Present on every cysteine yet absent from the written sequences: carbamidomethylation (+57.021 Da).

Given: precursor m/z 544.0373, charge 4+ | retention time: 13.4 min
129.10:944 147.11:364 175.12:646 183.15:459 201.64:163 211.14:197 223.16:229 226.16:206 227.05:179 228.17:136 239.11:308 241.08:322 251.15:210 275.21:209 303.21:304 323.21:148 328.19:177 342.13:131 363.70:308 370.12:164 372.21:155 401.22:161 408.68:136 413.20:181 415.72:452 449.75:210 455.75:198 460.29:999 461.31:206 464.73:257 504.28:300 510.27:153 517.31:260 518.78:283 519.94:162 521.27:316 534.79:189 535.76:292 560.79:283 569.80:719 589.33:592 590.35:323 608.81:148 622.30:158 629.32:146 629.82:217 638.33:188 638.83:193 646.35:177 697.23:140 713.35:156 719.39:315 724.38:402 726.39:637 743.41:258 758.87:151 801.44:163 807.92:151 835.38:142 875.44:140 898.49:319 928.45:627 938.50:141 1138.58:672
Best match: PPKTHVTHHPLSDHEATLR (confidence 0.50); alternatively PPKTHVTHHPISDHEATLR (confidence 0.50)
These differ only by I and L, which have the same mass.
Observed mass: 2172.120 Da
Fragment assignments (first sequence):
175.12 → y1
183.15 → PL-CO internal
211.14 → PL internal
226.16 → PK internal
239.11 → TH internal
323.21 → b3
363.70 → y6 2+
413.20 → PLSD internal
449.75 → b8 2+
460.29 → y4
464.73 → y8 2+
521.27 → y9 2+
560.79 → y10-H2O 2+
569.80 → y10 2+
589.33 → y5
638.33 → y11 2+
638.83 → y11 2+ M+1
724.38 → b13 2+
726.39 → y6
875.44 → y15 2+
898.49 → b8
928.45 → y8
1138.58 → y10

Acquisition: Sample: Homo sapiens. Conditions of this sample: clinical group: histologically normal; time: fetal; material: ovary; extract: basic reversed-phase peptide fractionation; method: basic reversed-phase fractionation, LTQ Orbitrap Elite; fraction: 16. These are HCD spectra.